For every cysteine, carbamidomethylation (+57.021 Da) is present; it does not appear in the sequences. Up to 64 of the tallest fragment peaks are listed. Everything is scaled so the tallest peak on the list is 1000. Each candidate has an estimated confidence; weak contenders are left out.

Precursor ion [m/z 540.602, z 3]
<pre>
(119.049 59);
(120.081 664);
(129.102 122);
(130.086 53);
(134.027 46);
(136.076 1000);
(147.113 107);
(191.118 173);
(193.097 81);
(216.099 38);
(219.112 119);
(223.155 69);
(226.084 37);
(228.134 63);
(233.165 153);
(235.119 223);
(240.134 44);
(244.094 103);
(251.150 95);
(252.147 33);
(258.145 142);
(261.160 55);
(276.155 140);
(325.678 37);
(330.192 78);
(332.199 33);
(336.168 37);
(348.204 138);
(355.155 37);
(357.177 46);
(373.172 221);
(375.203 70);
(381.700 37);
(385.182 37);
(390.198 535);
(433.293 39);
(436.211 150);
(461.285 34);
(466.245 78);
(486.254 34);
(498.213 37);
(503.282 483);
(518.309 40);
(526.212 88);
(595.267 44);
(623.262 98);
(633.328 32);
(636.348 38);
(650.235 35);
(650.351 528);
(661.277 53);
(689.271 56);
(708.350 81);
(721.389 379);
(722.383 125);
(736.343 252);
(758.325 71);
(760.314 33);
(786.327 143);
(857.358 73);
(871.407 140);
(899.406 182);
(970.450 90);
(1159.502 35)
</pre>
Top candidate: no confident match

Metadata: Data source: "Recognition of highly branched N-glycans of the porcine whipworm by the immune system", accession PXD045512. The sample was sourced from Trichuris suis. The protease used was trypsin. Tandem mass spectra were obtained on Q Exactive.